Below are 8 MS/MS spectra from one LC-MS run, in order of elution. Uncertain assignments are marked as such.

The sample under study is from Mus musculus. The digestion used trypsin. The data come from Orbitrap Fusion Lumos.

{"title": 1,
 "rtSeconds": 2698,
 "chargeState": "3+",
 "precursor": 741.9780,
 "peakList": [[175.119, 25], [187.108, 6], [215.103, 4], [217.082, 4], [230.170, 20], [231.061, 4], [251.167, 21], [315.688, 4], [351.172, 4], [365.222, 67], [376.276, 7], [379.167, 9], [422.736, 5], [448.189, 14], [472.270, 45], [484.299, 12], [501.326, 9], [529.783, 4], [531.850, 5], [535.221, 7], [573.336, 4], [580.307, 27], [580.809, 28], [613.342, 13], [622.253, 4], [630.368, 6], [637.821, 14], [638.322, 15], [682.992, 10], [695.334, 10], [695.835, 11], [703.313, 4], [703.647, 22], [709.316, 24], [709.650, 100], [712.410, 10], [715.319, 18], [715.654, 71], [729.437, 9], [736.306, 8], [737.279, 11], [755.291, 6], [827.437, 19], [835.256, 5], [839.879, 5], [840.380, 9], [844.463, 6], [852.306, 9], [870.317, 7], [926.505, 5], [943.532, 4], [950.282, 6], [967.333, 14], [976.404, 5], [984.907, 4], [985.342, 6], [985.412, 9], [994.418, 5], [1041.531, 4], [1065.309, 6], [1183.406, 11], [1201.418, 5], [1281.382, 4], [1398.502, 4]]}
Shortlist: {"(tmt)-C(mmts)S(ph)SSDDDTDVDVEGLRR": 0.90}
Calculated mass: 2222.9024 Da; Share of listed intensity explained: 66%; Precursor neutral mass: 2222.912 Da; Stretches of unproven order: S3-D5, G14-R16
Fragment assignments: {"175.119": "y1", "501.326": "y4", "251.167": "y4^2+", "630.368": "y5", "315.688": "y5^2+", "729.437": "y6", "365.222": "y6^2+", "844.463": "y7", "422.736": "y7^2+", "943.532": "y8", "472.270": "y8^2+", "529.783": "y9^2+", "580.307": "y10^2+", "637.821": "y11^2+", "695.334": "y12^2+", "839.879": "y15^2+", "379.167": "b1", "835.256": "b5", "950.282": "b6", "1065.309": "b7", "1281.382": "b9", "484.299": "y4-NH3", "613.342": "y5-NH3", "712.410": "y6-NH3", "827.437": "y7-NH3", "926.505": "y8-NH3", "1041.531": "y9-NH3", "448.189": "b2-H3PO4", "535.221": "b3-H3PO4", "622.253": "b4-H3PO4", "737.279": "b5-H3PO4", "852.306": "b6-H3PO4", "967.333": "b7-H3PO4", "1183.406": "b9-H3PO4", "351.172": "a1", "709.316": "precursor-H3PO4^3+", "736.306": "precursor-NH3^3+", "187.108": "int DV-CO", "215.103": "int DV", "217.082": "int DT", "231.061": "int DD", "230.170": "intact tag", "580.809": "y10^2+ isotope", "638.322": "y11^2+ isotope", "695.835": "y12^2+ isotope", "840.380": "y15^2+ isotope"}

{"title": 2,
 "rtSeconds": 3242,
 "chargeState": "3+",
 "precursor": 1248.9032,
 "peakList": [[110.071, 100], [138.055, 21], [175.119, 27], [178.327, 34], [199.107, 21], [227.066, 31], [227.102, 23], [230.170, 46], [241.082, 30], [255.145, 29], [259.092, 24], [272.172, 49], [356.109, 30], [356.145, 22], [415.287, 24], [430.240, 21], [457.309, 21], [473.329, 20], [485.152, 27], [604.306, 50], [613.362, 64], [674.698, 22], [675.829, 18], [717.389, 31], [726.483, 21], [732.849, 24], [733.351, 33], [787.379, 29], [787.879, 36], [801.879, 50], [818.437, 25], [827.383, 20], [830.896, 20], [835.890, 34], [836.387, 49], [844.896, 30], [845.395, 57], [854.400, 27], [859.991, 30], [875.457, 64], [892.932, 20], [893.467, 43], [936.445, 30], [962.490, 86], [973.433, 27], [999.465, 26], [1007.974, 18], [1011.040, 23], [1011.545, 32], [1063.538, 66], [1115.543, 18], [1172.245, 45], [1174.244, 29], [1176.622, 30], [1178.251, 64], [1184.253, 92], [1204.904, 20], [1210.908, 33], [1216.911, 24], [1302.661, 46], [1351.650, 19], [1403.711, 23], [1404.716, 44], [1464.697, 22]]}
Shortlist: {"(tmt)-ARSS(ph)FDSSTAENHSLSGSLTGS(ph)LTGSTLSSASPR": 0.55, "(tmt)-ARS(ph)SFDSSTAENHSLSGSLTGS(ph)LTGSTLSSASPR": 0.20, "(tmt)-ARSSFDSS(ph)TAENHSLSGSLTGS(ph)LTGSTLSSASPR": 0.05, "(tmt)-ARSSFDS(ph)STAENHSLSGSLTGS(ph)LTGSTLSSASPR": 0.05}
The fragments leave the site open.
Precursor neutral mass: 3743.688 Da
Fragment assignments under the best match: {"175.119": "y1", "272.172": "y2", "430.240": "y4", "604.306": "y6", "717.389": "y7", "818.437": "y8", "962.490": "y10", "1063.538": "y11", "1176.622": "y12", "457.309": "b2", "973.433": "b6", "255.145": "y2-NH3", "1302.661": "y14-H3PO4", "1403.711": "y15-H3PO4", "613.362": "b4-H3PO4", "875.457": "b6-H3PO4", "675.829": "b11-H3PO4^2+", "1464.697": "b12-H3PO4", "732.849": "b12-H3PO4^2+", "844.896": "b14-H3PO4^2+", "110.071": "imm H", "230.170": "intact tag", "733.351": "b12-H3PO4^2+ isotope", "845.395": "b14-H3PO4^2+ isotope"}

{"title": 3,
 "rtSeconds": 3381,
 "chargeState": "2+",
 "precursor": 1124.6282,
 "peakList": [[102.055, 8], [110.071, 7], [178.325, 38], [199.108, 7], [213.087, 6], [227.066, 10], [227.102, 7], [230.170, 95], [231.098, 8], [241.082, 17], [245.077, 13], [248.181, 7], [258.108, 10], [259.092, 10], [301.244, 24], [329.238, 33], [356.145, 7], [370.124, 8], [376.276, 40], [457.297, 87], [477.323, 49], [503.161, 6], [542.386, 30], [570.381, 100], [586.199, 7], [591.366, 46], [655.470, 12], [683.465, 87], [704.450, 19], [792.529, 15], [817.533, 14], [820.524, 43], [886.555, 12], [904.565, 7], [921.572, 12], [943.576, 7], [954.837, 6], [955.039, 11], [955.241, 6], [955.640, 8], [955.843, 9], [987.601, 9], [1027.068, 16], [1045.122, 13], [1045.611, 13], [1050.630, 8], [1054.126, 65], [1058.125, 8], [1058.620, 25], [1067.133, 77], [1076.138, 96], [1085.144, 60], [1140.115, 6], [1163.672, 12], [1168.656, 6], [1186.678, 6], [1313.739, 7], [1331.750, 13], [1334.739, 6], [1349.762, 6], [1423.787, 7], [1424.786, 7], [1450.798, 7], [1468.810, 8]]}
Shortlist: {"(tmt)-VQLLHTQNTS(ph)LINTK(tmt)": 0.65, "(tmt)-VQLLHTQNT(ph)SLINTK(tmt)": 0.30}
The fragments leave the site open.
Precursor neutral mass: 2247.242 Da
Fragment assignments under the best match: {"376.276": "y1", "477.323": "y2", "591.366": "y3", "704.450": "y4", "817.533": "y5", "329.238": "b1", "457.297": "b2", "570.381": "b3", "683.465": "b4", "820.524": "b5", "921.572": "b6", "1163.672": "b8", "886.555": "y6-H3PO4", "987.601": "y7-H3PO4", "301.244": "a1", "542.386": "a3", "655.470": "a4", "792.529": "a5", "110.071": "imm H", "230.170": "intact tag"}

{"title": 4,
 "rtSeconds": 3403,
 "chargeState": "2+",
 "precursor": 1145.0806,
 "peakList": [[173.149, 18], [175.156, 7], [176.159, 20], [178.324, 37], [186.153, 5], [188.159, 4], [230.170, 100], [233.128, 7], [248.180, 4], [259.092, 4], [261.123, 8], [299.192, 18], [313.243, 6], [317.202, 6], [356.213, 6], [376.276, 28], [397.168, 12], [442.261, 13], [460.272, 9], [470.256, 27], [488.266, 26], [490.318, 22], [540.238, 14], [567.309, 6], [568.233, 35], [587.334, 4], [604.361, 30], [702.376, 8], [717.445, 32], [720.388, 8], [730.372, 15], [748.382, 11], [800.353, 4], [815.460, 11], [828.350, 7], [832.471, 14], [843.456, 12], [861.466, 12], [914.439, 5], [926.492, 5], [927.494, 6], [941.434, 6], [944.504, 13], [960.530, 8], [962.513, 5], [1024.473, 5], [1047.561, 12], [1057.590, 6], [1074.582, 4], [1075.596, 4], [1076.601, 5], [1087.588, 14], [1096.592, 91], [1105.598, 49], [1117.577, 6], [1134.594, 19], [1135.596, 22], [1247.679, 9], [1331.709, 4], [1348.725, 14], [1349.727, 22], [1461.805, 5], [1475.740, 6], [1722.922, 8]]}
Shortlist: {"(tmt)-S(ph)GNPYITLSSQDINNK(tmt)": 0.99}
Calculated mass: 2288.1455 Da; Share of listed intensity explained: 57%; Precursor neutral mass: 2288.147 Da; Stretches of unproven order: G2-N3, P4-Y5
Fragment assignments: {"376.276": "y1", "490.318": "y2", "604.361": "y3", "717.445": "y4", "832.471": "y5", "960.530": "y6", "1047.561": "y7", "1134.594": "y8", "1247.679": "y9", "1348.725": "y10", "1461.805": "y11", "861.466": "y13^2+", "397.168": "b1", "568.233": "b3", "828.350": "b5", "941.434": "b6", "587.334": "y3-NH3", "1117.577": "y8-NH3", "1331.709": "y10-NH3", "356.213": "b2-H3PO4", "470.256": "b3-H3PO4", "567.309": "b4-H3PO4", "730.372": "b5-H3PO4", "843.456": "b6-H3PO4", "944.504": "b7-H3PO4", "1024.473": "b7-H2O", "1057.590": "b8-H3PO4", "540.238": "a3", "800.353": "a5", "233.128": "int PY-CO", "261.123": "int PY", "230.170": "intact tag", "1135.596": "y8 isotope", "1349.727": "y10 isotope"}

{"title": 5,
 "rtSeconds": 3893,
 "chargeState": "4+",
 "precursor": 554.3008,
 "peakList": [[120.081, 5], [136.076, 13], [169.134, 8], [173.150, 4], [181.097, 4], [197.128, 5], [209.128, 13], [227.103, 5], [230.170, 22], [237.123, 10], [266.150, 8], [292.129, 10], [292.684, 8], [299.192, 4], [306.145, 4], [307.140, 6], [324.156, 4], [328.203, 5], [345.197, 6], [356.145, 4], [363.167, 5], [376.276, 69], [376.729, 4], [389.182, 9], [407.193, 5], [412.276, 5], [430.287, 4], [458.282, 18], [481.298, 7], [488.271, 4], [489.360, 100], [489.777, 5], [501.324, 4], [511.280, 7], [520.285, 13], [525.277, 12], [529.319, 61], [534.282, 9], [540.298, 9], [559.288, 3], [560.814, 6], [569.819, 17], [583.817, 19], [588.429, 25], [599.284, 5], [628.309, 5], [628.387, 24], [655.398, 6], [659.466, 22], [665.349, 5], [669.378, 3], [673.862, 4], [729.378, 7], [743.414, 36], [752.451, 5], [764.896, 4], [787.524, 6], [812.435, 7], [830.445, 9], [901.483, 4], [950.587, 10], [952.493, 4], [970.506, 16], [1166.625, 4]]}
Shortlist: {"(tmt)-DLAVDSAS(ph)PVYQAVIK(tmt)": 0.99}
Calculated mass: 2213.1750 Da; Share of listed intensity explained: 65%; Precursor neutral mass: 2213.174 Da; Stretches of unproven order: S8-V10
Fragment assignments: {"376.276": "y1", "489.360": "y2", "588.429": "y3", "659.466": "y4", "787.524": "y5", "950.587": "y6", "345.197": "b1", "458.282": "b2", "529.319": "b3", "628.387": "b4", "743.414": "b5", "830.445": "b6", "901.483": "b7", "812.435": "b6-H2O", "970.506": "b8-H3PO4", "1166.625": "b10-H3PO4", "430.287": "a2", "501.324": "a3", "169.134": "int PV-CO", "197.128": "int PV", "292.129": "int YQ", "363.167": "int YQA", "559.288": "int PVYQA", "136.076": "imm Y", "230.170": "intact tag"}

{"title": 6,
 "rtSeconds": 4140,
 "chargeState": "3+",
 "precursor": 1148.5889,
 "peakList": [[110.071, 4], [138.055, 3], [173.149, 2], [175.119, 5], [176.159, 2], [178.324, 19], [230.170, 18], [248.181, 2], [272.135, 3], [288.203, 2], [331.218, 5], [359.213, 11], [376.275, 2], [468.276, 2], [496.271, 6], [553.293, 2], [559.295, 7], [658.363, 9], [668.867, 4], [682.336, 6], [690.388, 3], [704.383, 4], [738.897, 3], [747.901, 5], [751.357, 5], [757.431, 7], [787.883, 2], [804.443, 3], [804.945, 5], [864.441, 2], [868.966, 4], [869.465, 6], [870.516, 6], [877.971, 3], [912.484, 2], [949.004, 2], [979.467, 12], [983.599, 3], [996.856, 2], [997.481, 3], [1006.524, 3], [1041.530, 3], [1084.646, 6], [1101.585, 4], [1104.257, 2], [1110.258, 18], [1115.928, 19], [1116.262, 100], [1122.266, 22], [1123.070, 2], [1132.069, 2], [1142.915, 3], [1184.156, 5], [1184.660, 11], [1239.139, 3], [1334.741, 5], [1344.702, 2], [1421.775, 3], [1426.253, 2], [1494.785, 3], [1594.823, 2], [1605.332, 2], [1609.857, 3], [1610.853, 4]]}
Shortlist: {"(tmt)-EHGES(ph)LDK(tmt)ASIESTSSYTLLVVGNVNR": 0.99}
Calculated mass: 3442.7387 Da; Share of listed intensity explained: 50%; Precursor neutral mass: 3442.745 Da; Stretches of unproven order: S5-D7, K8-E12, S13-T14, S16-Y17, G23-N26
Fragment assignments: {"175.119": "y1", "559.295": "y5", "658.363": "y6", "757.431": "y7", "870.516": "y8", "983.599": "y9", "1084.646": "y10", "1334.741": "y12", "1421.775": "y13", "1609.857": "y15", "1184.156": "y20^2+", "359.213": "b1", "496.271": "b2", "553.293": "b3", "682.336": "b4", "272.135": "y2-NH3", "751.357": "b5-H3PO4", "864.441": "b6-H3PO4", "979.467": "b7-H3PO4", "668.867": "b8-H3PO4^2+", "704.383": "b9-H3PO4^2+", "1494.785": "b10-H3PO4", "747.901": "b10-H3PO4^2+", "787.883": "b10-H2O^2+", "804.443": "b11-H3PO4^2+", "868.966": "b12-H3PO4^2+", "912.484": "b13-H3PO4^2+", "1006.524": "b15-H3PO4^2+", "1344.702": "b21-H3PO4^2+", "331.218": "a1", "468.276": "a2", "1115.928": "precursor-H3PO4^3+", "1142.915": "precursor-NH3^3+", "110.071": "imm H", "230.170": "intact tag", "804.945": "b11-H3PO4^2+ isotope", "869.465": "b12-H3PO4^2+ isotope", "1184.660": "y20^2+ isotope", "1610.853": "y15 isotope"}

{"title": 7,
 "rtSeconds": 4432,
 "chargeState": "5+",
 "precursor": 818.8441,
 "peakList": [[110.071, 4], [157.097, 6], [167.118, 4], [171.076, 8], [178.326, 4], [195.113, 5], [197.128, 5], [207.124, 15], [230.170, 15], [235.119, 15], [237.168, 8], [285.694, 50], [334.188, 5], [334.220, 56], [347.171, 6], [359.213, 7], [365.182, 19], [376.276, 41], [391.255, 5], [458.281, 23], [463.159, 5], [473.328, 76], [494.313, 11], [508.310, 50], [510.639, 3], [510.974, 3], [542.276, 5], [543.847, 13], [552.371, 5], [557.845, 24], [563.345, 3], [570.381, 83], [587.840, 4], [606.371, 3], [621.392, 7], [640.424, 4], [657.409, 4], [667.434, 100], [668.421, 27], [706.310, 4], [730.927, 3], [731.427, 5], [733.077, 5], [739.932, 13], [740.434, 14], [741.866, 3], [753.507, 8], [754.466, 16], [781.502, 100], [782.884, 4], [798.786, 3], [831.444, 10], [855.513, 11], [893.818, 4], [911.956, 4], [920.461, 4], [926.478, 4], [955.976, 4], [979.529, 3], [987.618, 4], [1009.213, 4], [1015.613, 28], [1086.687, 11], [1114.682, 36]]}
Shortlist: {"(tmt)-EVPLLPHVPPTS(ph)PPK(tmt)S(ph)PVSDTLSGALTSPPPK(tmt)": 0.40, "(tmt)-EVPLLPHVPPTS(ph)PPK(tmt)SPVSDTLS(ph)GALTSPPPK(tmt)": 0.20, "(tmt)-EVPLLPHVPPTS(ph)PPK(tmt)SPVS(ph)DTLSGALTSPPPK(tmt)": 0.10, "(tmt)-EVPLLPHVPPTS(ph)PPK(tmt)SPVSDT(ph)LSGALTSPPPK(tmt)": 0.05, "none of these": 0.25}
The fragments leave the site open.
Precursor neutral mass: 4089.184 Da
Fragment assignments under the best match: {"376.276": "y1", "473.328": "y2", "237.168": "y2^2+", "570.381": "y3", "285.694": "y3^2+", "667.434": "y4", "334.220": "y4^2+", "754.466": "y5", "855.513": "y6", "359.213": "b1", "458.281": "b2", "668.421": "b4", "781.502": "b5", "1015.613": "b7", "508.310": "b7^2+", "1114.682": "b8", "557.845": "b8^2+", "606.371": "b9^2+", "552.371": "y3-H2O", "739.932": "b12-H3PO4^2+", "640.424": "a4", "753.507": "a5", "987.618": "a7", "1086.687": "a8", "167.118": "int PP-CO", "195.113": "int PP", "197.128": "int VP", "207.124": "int PH-CO", "235.119": "int PH", "334.188": "int PHV", "463.159": "int PPTS(ph)", "657.409": "int PLLPHV", "110.071": "imm H", "230.170": "intact tag", "740.434": "b12-H3PO4^2+ isotope"}

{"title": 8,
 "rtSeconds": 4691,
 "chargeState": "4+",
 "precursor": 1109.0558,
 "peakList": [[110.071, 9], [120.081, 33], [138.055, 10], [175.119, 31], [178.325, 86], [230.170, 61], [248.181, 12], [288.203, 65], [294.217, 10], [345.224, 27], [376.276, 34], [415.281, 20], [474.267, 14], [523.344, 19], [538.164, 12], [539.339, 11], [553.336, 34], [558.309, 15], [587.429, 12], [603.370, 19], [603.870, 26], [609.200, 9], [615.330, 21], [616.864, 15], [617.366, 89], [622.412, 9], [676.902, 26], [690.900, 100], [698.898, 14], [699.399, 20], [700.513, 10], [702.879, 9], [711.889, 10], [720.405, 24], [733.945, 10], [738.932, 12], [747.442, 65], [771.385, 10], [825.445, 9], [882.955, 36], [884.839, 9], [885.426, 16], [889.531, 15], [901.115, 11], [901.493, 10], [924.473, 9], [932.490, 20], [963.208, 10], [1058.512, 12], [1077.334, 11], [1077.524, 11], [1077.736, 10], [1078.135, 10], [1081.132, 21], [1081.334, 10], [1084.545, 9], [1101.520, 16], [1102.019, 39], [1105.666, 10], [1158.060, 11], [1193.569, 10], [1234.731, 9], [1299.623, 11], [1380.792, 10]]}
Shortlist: {"(tmt)-K(tmt)IEFEQFLPM(ox)M(ox)QAISNNK(tmt)DQGGY(ph)EDFVEGLR": 0.75, "(tmt)-K(tmt)IEFEQFLPM(ox)M(ox)QAIS(ph)NNK(tmt)DQGGYEDFVEGLR": 0.15}
The fragments leave the site open.
Precursor neutral mass: 4432.194 Da
Fragment assignments under the best match: {"175.119": "y1", "288.203": "y2", "345.224": "y3", "474.267": "y4", "720.405": "y6", "587.429": "b1", "294.217": "b1^2+", "700.513": "b2", "415.281": "b3^2+", "1105.666": "b5", "553.336": "b5^2+", "617.366": "b6^2+", "1380.792": "b7", "690.900": "b7^2+", "747.442": "b8^2+", "738.932": "b8-NH3^2+", "120.081": "imm F", "230.170": "intact tag"}